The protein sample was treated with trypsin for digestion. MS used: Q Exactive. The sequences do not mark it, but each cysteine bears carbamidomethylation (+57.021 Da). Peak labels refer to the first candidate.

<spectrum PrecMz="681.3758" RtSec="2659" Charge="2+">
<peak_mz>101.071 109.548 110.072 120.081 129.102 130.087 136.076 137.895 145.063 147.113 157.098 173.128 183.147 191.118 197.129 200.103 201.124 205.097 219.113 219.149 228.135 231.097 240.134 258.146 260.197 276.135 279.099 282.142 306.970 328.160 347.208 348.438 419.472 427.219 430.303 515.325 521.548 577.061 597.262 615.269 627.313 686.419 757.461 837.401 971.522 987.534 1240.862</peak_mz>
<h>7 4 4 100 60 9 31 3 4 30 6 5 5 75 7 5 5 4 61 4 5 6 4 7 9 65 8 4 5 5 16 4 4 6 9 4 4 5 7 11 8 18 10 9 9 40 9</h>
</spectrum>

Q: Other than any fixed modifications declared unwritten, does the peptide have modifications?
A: Modifications to report: none.

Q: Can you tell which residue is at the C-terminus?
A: K, that is, lysine.

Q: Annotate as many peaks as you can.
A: 101.071 [immonium Q] | 120.081 [immonium F] | 129.102 [y1-H2O+] | 130.087 [y1-NH3+] | 147.113 [y1+] | 157.098 [GV internal] | 173.128 [VT-CO internal] | 191.118 [a2+] | 200.103 [AQ internal] | 201.124 [VT internal] | 205.097 [FG internal] | 219.113 [b2+] | 231.097 [TE internal] | 240.134 [GVT-H2O internal] | 258.146 [GVT internal] | 260.197 [y2+] | 276.135 [b3+] | 328.160 [AGAQ internal] | 430.303 [y4+] | 686.419 [y7+] | 757.461 [y8+]

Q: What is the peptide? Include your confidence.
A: AFGVTEAGAQGIIK 0.99

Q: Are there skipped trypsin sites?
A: None were missed.

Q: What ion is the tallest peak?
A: The peak at m/z 120.081 is immonium F: the immonium ion of phenylalanine.

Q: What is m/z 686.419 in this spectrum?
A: The ion at m/z 686.419 is y7+, corresponding to the last 7 residues (GAQGIIK), charge 1+.

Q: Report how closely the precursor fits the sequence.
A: The calculated m/z is 681.3748, so the error is +1.5 ppm.